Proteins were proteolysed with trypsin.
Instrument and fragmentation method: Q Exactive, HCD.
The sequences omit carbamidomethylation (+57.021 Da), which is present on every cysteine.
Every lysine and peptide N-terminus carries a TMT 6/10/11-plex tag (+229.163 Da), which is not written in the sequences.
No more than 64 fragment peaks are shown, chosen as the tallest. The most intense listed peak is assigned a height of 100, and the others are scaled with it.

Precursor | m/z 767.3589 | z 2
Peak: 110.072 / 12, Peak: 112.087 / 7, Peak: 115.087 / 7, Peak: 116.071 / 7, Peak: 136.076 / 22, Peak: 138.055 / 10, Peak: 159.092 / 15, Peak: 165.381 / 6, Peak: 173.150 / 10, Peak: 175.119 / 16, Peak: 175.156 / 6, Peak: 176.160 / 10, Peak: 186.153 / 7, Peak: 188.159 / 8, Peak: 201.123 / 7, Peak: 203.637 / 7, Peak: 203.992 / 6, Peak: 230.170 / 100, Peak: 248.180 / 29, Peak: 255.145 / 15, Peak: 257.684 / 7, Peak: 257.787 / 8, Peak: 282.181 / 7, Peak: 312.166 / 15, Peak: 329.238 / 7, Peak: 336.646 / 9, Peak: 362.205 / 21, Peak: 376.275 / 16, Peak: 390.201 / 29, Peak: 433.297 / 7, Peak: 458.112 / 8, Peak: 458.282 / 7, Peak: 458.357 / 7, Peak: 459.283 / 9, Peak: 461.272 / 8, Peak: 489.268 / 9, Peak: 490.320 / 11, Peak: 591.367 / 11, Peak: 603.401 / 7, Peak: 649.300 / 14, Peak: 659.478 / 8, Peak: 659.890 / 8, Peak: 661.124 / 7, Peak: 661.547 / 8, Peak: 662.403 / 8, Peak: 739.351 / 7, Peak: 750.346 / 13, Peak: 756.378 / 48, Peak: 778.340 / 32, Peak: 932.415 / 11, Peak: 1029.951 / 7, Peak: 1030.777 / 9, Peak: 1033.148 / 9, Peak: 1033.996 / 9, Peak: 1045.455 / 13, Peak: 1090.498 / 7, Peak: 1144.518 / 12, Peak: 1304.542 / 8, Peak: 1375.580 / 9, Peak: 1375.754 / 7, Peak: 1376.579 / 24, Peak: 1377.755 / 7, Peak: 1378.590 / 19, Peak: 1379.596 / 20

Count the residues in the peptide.
A total of 11 residues.

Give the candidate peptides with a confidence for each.
CVCEPGWSGPR
Match probability: 0.99
Competing matches: nothing close

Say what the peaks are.
112.087 imm. R-17 | 159.092 imm. W | 175.119 y1 | 230.170 whole tag | 255.145 y2-17 | 312.166 y3-17 | 362.205 a1 | 390.201 b1 | 461.272 a2 | 489.268 b2 | 649.300 b3 | 739.351 y7-17 | 750.346 a4 | 756.378 y7 | 778.340 b4 | 932.415 b6 | 1045.455 y9 | 1144.518 y10

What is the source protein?
Neurogenic locus notch homolog protein 3 (Notch3, Q61982), residues 719 to 729.

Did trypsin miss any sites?
None were missed.

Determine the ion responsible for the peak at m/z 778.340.
m/z 778.340 is due to b4, that is, the first 4 residues (CVCE), charge 1+.

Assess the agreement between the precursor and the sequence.
Calculated m/z: 767.3606; error: -2.3 ppm.